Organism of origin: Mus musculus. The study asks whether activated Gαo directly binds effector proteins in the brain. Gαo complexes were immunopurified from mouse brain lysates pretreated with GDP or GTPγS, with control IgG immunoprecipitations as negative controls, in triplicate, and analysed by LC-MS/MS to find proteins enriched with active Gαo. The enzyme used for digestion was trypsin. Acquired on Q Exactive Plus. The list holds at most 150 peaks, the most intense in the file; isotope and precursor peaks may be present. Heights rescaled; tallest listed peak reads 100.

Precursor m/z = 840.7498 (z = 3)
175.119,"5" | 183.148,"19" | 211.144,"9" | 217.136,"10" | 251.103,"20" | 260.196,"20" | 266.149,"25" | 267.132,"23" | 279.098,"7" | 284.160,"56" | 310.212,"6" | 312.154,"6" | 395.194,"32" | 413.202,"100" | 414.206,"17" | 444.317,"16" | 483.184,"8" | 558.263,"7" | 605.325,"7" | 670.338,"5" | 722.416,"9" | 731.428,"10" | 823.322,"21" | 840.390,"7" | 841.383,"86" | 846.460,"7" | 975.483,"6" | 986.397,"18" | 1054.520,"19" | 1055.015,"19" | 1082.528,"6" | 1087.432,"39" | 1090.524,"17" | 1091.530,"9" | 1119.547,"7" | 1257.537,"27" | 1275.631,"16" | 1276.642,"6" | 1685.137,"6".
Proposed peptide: [Delta:H(2)C(2)]-EKEPIVGSTDYGKDEDSAEALLK
Certainty: good, 90%
Calculated mass: 2519.2279 Da | Error: -0.1 ppm | Share of listed intensity explained: 64% | Bond coverage: 9 of 22 | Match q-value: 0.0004 | Neutral mass: 2519.228 Da
Matched peaks:
int(PI-CO): 183.15
int(PI): 211.14
int(DY-CO): 251.10
y2: 260.20
b2-H2O: 266.15
b2-NH3: 267.13
int(DY): 279.10
b2: 284.16
int(PIV): 310.21
b3-H2O: 395.19
b3: 413.20
b3 M+1: 414.21
y4: 444.32
b5-H2O: 605.33
y7: 731.43
y8: 846.46
y20(2+): 1054.52
y20(2+) M+1: 1055.02
b10: 1082.53
y10: 1090.52
y10 M+1: 1091.53
y12: 1275.63
y12 M+1: 1276.64